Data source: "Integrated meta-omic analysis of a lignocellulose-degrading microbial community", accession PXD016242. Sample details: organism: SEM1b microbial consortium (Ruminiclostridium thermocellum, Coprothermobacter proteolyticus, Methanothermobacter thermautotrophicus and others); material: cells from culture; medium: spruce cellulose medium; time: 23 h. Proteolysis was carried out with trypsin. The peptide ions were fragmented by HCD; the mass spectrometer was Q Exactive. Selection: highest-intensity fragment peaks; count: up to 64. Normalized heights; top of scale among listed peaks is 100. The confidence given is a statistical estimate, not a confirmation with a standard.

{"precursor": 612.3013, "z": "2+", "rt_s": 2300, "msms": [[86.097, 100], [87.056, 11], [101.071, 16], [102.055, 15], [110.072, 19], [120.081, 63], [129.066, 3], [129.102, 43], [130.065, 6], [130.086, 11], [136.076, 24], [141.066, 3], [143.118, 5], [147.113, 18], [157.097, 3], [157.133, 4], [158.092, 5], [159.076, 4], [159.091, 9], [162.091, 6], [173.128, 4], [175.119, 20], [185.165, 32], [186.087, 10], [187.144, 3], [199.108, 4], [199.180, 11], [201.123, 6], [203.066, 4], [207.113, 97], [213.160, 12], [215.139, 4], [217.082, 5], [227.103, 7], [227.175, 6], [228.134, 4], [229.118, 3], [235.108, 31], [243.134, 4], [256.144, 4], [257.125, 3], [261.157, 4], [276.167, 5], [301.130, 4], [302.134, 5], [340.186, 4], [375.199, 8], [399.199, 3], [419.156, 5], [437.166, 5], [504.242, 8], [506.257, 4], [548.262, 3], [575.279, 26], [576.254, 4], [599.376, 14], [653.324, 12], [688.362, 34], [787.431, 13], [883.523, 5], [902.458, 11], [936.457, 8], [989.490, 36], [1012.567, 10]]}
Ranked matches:
#1 SFSDVLAEAQ(deam)R (prob. 0.98)
Mods: deamidation on Q10
Explained intensity: 61%
Bonds covered: 8 of 10
Precursor neutral mass: 1222.588 Da
Residues whose order the peaks leave open: S1-F2, A9-Q10
Labelled peaks:
imm(L/I)	86.097
a2	207.113
imm(F)	120.081
y9	989.490
y6	688.362
int. VL-CO	185.165
b2	235.108
y5	575.279
y1	175.119
imm(E)	102.055
y7	787.431
int. VL	213.160
y8	902.458
y4	504.242
y3	375.199
b4	437.166
b4-H2O	419.156
int. SDV	302.134
y1-NH3	158.092
int. SD	203.066